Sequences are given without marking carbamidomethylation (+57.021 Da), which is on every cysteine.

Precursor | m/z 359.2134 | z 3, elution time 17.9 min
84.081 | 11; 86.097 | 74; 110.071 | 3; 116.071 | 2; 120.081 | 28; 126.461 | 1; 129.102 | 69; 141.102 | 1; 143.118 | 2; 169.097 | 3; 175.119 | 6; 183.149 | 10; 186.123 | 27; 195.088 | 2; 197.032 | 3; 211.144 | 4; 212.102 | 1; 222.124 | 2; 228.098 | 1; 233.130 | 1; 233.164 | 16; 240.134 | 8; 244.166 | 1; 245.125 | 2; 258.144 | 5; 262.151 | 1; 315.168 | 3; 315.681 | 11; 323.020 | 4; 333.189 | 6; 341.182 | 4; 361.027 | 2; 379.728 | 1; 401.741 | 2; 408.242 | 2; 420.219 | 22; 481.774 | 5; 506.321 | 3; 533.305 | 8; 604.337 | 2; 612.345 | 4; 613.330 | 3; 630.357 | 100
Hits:
1. LFGKPISASR | confident
PTMs: none
Elemental formula: C49H82N14O13
Calculated monoisotopic mass: 1074.6186 Da
Intensity explained: 73%
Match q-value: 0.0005
Organism: Sordaria macrospora
Neutral mass: 1074.618 Da
Cleavage: one end was not made by the enzyme
Order not fixed by the main ion series: none
Matched peaks:
84.081 | 11 <K-NH3 immonium>; 86.097 | 74 <L/I immonium>; 110.071 | 3 <unassigned>; 116.071 | 2 <unassigned>; 120.081 | 28 <F immonium>; 126.461 | 1 <unassigned>; 129.102 | 69 <unassigned>; 141.102 | 1 <unassigned>; 143.118 | 2 <unassigned>; 169.097 | 3 <unassigned>; 175.119 | 6 <y(1)>; 183.149 | 10 <int PI-CO>; 186.123 | 27 <int GK>; 195.088 | 2 <unassigned>; 197.032 | 3 <unassigned>; 211.144 | 4 <int PI>; 212.102 | 1 <unassigned>; 222.124 | 2 <unassigned>; 228.098 | 1 <unassigned>; 233.130 | 1 <unassigned>; 233.164 | 16 <a(2)>; 240.134 | 8 <unassigned>; 244.166 | 1 <unassigned>; 245.125 | 2 <y(2)-NH3>; 258.144 | 5 <unassigned>; 262.151 | 1 <y(2)>; 315.168 | 3 <unassigned>; 315.681 | 11 <y(6) 2+>; 323.020 | 4 <unassigned>; 333.189 | 6 <y(3)>; 341.182 | 4 <unassigned>; 361.027 | 2 <unassigned>; 379.728 | 1 <y(7) 2+>; 401.741 | 2 <unassigned>; 408.242 | 2 <y(8) 2+>; 420.219 | 22 <y(4)>; 481.774 | 5 <y(9) 2+>; 506.321 | 3 <unassigned>; 533.305 | 8 <y(5)>; 604.337 | 2 <unassigned>; 612.345 | 4 <y(6)-H2O>; 613.330 | 3 <y(6)-NH3>; 630.357 | 100 <y(6)>

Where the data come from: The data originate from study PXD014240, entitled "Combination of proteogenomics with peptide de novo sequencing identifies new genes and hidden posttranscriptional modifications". Sampled organism(s): Sordaria macrospora. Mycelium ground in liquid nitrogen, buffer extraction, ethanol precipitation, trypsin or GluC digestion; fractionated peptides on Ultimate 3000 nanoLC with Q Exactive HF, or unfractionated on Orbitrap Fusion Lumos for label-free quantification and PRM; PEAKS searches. Sample conditions: strain: R19027 (wild type); genotype: wild type; genome: PRJNA391581; material: mycelium; time: 7 days; medium: BMM liquid medium; method: trypsin digestion, pH 8. The proteins had been digested by trypsin.